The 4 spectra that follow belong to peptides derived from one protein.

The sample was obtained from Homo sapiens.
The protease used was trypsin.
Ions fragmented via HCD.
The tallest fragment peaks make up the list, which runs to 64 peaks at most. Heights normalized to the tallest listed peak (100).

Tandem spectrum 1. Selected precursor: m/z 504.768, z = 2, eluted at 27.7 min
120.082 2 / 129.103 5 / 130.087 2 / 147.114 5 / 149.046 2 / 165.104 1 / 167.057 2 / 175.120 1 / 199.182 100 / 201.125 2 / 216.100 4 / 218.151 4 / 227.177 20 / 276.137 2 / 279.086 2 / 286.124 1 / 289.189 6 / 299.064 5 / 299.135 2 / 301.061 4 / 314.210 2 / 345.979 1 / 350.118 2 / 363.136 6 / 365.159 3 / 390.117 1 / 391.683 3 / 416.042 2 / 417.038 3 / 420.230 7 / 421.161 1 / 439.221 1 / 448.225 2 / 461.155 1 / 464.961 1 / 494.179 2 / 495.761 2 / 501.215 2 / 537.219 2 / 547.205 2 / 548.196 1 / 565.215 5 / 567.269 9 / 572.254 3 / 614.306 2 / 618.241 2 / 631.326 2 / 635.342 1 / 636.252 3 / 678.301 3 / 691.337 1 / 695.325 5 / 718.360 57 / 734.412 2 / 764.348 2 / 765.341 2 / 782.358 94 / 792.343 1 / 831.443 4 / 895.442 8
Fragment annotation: 147.114 y1 +K, 218.151 y2 +A, 289.189 y3 +A, 420.230 y4 +M, 567.269 y5 +M(ox), 695.325 y6 +Q, 782.358 y7 +S, 391.683 y7++, 895.442 y8 +I, 448.225 y8++, 227.177 b2 +LI, 314.210 b3 +S, 129.103 y1-H2O, 130.087 y1-NH3, 201.125 y2-NH3, 631.326 y6-CH4SO, 678.301 y6-NH3, 718.360 y7-CH4SO, 764.348 y7-H2O, 831.443 y8-CH4SO, 439.221 y8-H2O++, 199.182 a2, 495.761 p-H2O++, 216.100 internal-SQ, 279.086 internal-M(ox)M, 363.136 internal-SQM(ox), 421.161 internal-M(ox)MAA, 494.179 internal-SQM(ox)M
Peptide: LISQM(ox)MAAK
Confidence: 98%

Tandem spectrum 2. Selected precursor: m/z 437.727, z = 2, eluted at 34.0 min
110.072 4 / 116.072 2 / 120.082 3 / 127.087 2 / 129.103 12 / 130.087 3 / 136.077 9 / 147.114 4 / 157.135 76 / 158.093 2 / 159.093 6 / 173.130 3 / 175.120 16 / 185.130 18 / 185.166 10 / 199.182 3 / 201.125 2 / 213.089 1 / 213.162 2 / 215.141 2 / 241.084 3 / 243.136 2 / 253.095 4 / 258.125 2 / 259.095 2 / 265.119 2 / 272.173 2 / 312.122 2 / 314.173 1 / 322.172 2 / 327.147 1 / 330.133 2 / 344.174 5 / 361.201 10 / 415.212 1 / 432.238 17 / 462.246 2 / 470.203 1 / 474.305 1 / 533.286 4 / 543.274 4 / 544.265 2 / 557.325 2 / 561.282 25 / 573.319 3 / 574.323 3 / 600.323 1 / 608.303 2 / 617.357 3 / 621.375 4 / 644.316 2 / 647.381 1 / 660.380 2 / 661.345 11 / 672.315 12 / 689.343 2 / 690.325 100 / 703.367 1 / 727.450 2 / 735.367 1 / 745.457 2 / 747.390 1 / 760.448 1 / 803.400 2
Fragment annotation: 175.120 y1 +R, 361.201 y2 +W, 432.238 y3 +A, 561.282 y4 +E, 690.325 y5 +Q(deam), 185.130 b2 +AI, 314.173 b3 +Q(deam), 158.093 y1-NH3, 344.174 y2-NH3, 415.212 y3-NH3, 543.274 y4-H2O, 672.315 y5-H2O, 157.135 a2, 215.141 internal-IQ(deam)-CO, 241.084 internal-Q(deam)E-H2O, 243.136 internal-IQ(deam), 258.125 internal-AW, 259.095 internal-Q(deam)E, 312.122 internal-Q(deam)EA-H2O, 330.133 internal-Q(deam)EA, 159.093 imm(W)
Peptide: AIQ(deam)EAWR
Confidence: 99%

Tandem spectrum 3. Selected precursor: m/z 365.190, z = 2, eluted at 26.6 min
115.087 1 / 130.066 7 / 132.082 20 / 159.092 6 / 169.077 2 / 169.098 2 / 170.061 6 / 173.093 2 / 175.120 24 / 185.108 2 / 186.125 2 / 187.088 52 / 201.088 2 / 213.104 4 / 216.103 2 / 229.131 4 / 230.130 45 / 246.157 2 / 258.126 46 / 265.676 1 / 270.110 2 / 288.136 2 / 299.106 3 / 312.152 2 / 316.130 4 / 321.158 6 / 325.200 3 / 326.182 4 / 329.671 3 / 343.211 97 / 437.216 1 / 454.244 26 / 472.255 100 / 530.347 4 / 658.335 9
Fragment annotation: 175.120 y1 +R, 246.157 y2 +A, 343.211 y3 +P, 472.255 y4 +E, 658.335 y5 +W, 329.671 y5++, 258.126 b2 +AW, 229.131 y2-NH3, 325.200 y3-H2O, 326.182 y3-NH3, 454.244 y4-H2O, 321.158 y5-NH3++, 230.130 a2, 169.098 internal-PA, 288.136 internal-WE-CO, 316.130 internal-WE, 159.092 imm(W)
Peptide: AWEPAR
Confidence: 99%

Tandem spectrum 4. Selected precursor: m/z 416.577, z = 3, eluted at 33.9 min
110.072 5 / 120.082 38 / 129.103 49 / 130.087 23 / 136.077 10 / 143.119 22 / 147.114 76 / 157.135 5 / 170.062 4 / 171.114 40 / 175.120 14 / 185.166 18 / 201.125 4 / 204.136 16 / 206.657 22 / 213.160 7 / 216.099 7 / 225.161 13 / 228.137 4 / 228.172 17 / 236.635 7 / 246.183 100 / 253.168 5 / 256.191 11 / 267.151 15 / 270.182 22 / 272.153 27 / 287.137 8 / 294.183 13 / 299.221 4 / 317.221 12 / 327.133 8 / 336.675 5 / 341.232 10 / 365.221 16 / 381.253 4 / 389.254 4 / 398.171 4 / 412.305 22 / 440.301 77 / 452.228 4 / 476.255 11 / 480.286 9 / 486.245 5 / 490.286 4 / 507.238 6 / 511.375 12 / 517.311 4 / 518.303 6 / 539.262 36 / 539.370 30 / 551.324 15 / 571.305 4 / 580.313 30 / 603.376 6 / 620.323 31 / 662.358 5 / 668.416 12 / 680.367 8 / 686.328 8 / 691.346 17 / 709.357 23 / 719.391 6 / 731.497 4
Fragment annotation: 147.114 y1 +K, 294.183 y2 +F, 365.221 y3 +A, 580.313 y5 +SQ, 709.357 y6 +E, 341.232 b3 +LRA, 440.301 b4 +V, 539.370 b5 +V, 668.416 b6 +E, 129.103 y1-H2O, 130.087 y1-NH3, 476.255 y4-NH3, 691.346 y6-H2O, 253.168 b2-NH3, 412.305 a4, 511.375 a5, 270.182 internal-AVV, 287.137 internal-SQA, 120.082 imm(F)
Peptide: LRAVVESQAFK
Confidence: 99%

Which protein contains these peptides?
IQ domain-containing protein N (IQCN, Q9H0B3).

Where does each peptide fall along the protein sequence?
LRAVVESQAFK (82-92), LISQMMAAK (123-131), AIQEAWR (132-138), AWEPAR (888-893).

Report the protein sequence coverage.
33 of 1180 residues covered (3%).